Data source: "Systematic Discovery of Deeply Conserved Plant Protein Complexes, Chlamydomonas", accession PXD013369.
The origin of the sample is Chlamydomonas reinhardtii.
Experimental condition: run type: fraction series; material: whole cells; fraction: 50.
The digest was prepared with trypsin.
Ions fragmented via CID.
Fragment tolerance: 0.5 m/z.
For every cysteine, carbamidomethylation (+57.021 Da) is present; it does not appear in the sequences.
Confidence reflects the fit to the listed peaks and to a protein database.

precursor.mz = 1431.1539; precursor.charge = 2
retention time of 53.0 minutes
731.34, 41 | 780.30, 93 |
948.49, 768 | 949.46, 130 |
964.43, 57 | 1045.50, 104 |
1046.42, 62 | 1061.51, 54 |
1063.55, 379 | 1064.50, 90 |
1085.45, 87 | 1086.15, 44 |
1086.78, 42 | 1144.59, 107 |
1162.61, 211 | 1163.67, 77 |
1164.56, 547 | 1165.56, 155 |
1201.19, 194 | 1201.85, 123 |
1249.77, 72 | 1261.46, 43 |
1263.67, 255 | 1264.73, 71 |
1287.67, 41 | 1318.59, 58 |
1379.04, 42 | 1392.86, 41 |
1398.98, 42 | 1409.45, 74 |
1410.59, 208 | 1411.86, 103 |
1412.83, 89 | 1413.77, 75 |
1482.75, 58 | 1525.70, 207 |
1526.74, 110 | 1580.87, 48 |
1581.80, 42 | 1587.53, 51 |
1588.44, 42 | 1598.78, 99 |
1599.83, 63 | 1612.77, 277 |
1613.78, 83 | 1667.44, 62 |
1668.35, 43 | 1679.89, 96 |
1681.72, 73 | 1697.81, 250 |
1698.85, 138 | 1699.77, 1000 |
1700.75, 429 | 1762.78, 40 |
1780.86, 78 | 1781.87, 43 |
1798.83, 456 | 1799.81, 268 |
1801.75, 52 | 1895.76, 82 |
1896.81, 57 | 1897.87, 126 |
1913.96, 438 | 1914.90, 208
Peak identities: y7 780.30, y9 948.49, y9 M+1 949.46, b9 964.43, b10-H2O or y10-H2O 1045.50, y10 or b10 1063.55, b11-H2O 1144.59, b11 1162.61, b11 M+1 1163.67, y11 1164.56, y11 M+1 1165.56, b12 1249.77, y12 1263.67, y12 M+1 1264.73, y24-H2O++ 1287.67, b13-H2O 1318.59, y13 1410.59, y14 1525.70, y14 M+1 1526.74, b15-H2O 1580.87, b15-H2O M+1 1581.80, b15 1598.78, b15 M+1 1599.83, y15 1612.77, y15 M+1 1613.78, b16-H2O 1679.89, y16-H2O 1681.72, b16 1697.81, b16 M+1 1698.85, y16 1699.77, y16 M+1 1700.75, y17 1798.83, y17 M+1 1799.81, y18 1897.87, b18 1913.96, b18 M+1 1914.90
Best match: GVLAYTDEDVVSSDFVTDPASCTVDAK
Assignment confidence: 90%
Mods: only the fixed ones
Chemical formula: C122H189N29O48S
Calculated mass: 2860.2961 Da
Precursor error: -1.0 ppm
Intensity explained: 81%
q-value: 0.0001
Neutral mass: 2860.293 Da
Residues the ladder does not order: G1-D9, T17-D18, P19-A20, S21-K27